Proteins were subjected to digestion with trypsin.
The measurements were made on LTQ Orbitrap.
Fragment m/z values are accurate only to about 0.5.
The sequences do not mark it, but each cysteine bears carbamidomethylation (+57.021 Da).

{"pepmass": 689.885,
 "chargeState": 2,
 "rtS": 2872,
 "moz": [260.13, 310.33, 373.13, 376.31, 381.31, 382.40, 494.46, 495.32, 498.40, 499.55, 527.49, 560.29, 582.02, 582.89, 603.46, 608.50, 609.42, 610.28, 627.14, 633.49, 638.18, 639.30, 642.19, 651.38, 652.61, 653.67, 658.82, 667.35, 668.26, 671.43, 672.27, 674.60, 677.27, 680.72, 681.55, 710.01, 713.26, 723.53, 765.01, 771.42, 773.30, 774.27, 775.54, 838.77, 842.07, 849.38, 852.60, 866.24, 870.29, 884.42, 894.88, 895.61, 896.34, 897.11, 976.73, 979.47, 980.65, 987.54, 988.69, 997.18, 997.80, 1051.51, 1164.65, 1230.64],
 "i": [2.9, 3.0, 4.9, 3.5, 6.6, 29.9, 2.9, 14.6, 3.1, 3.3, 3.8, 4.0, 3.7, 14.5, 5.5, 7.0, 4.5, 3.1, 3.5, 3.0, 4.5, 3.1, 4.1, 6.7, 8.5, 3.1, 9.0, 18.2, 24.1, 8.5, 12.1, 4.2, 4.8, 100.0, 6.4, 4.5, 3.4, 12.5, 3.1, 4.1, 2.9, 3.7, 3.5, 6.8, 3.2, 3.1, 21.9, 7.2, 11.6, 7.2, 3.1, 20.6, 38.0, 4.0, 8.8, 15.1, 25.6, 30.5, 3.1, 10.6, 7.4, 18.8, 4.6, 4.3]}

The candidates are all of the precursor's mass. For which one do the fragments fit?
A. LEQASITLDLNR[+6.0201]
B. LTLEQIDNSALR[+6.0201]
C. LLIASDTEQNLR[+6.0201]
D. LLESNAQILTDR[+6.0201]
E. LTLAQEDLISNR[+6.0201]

The answer is E, LTLAQEDLISNR[+6.0201]. The matched b and y ions number 2 for A, 5 for B, 2 for C, 2 for D and 14 for E.

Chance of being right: 0.99
Explained peaks:
b_3-18	310.33
b_4-18	381.31
y_3	382.40
y_4	495.32
a_5	499.55
b_5	527.49
y_10^2	582.89
y_5	608.50
y_11^2	633.49
precursor-18^2	680.72
y_6	723.53
b_7	771.42
y_7	852.60
b_9-18	979.47
y_8	980.65
b_9	997.80
y_9	1051.51
y_10	1164.65